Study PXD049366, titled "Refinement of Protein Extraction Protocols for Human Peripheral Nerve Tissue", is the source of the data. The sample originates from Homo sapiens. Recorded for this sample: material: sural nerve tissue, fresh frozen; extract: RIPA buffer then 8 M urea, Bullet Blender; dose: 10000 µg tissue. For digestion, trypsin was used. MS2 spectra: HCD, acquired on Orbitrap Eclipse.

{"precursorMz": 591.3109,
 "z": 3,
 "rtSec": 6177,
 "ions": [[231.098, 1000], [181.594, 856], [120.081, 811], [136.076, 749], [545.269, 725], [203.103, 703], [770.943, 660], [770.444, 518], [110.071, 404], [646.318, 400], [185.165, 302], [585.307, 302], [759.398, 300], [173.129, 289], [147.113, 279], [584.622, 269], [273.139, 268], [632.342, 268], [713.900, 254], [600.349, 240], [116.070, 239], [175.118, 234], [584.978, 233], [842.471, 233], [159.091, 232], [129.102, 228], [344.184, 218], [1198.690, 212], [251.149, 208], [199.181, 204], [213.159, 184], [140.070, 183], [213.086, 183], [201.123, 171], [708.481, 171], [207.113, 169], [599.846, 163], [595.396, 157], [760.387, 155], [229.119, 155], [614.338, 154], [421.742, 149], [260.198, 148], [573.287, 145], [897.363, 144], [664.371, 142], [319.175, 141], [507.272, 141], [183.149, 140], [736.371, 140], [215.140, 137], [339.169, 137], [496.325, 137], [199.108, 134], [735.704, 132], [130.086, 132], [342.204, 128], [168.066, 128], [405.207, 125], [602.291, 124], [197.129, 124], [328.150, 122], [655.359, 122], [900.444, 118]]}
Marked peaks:
ion	m/z
y1 +R	175.118
y3 +GS	319.175
y5 +PE	545.269
y5^2	273.139
y6 +T	646.318
y7 +L	759.398
b2 +SL	201.123
b8	900.444
a2	173.129
p-H2O^3	585.307
Possible identities:
* SLNNQIETLLTPEGSR [probable, 90%]
Molecular formula: C74H126N22O28 | Precursor error: -0.2 ppm | Intensity explained: 18% | Backbone bonds with an ion: 7 of 15 | Neutral mass: 1770.911 Da
Apparently also in the isolation window: TELVEPTEYLVVHLK (3+, m/z 590.66): y1 147.113, b2 231.098, y2 260.198, b3 344.184, y4 496.325, y5 595.396, y6 708.481, y10 1198.690